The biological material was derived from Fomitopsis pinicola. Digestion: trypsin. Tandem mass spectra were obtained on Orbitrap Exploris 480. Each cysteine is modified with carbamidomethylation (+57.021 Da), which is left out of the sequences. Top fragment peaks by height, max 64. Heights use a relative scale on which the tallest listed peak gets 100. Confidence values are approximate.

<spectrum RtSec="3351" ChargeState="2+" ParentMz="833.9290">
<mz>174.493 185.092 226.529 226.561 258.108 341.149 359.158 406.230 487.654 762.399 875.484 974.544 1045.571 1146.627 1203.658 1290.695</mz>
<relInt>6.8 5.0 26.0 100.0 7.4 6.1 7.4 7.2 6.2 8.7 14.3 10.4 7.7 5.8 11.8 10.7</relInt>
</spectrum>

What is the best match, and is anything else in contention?
SSTTSGTAVIENLTTGK
Estimated probability: 99%
Close rivals: none

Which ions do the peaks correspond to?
[(258.108, "b3-H2O"), (359.158, "b4-H2O"), (406.230, "y4"), (762.399, "y7"), (875.484, "y8"), (974.544, "y9"), (1045.571, "y10"), (1146.627, "y11"), (1203.658, "y12"), (1290.695, "y13")]